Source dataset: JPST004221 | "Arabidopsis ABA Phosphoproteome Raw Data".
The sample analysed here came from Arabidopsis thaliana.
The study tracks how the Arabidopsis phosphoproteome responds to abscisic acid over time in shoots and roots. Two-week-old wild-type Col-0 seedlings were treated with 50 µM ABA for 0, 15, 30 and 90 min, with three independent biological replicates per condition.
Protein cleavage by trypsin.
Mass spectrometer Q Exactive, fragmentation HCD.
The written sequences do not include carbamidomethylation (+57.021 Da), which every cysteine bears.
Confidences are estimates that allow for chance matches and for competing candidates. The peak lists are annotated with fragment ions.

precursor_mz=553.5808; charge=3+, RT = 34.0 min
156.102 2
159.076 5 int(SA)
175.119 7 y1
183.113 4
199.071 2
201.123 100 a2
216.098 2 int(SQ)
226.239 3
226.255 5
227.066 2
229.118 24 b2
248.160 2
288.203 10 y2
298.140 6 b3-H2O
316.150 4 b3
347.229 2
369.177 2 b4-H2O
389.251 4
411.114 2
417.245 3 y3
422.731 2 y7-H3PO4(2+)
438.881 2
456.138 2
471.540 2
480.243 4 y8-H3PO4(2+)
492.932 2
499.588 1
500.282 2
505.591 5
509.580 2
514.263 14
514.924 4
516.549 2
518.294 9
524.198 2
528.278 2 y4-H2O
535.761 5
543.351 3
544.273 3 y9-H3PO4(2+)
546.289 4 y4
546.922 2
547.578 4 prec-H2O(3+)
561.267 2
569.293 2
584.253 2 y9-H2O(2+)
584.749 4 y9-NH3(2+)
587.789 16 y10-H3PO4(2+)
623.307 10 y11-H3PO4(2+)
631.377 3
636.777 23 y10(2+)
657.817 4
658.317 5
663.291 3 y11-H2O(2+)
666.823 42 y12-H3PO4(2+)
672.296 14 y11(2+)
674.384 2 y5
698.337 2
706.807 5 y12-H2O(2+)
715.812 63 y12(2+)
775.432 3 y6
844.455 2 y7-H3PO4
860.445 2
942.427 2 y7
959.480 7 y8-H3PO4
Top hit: DLSASQDS[Phospho]TKEELR
Certainty: strong
Other possibilities: none close
Chemical formula: C63H108N19O31P; Monoisotopic mass: 1657.7196 Da; Error: +0.6 ppm; Share of listed intensity explained: 78%; Bonds covered: 10 of 13; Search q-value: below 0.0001; Neutral mass: 1657.721 Da; Residues the ladder does not order: D1-L2, S5-D7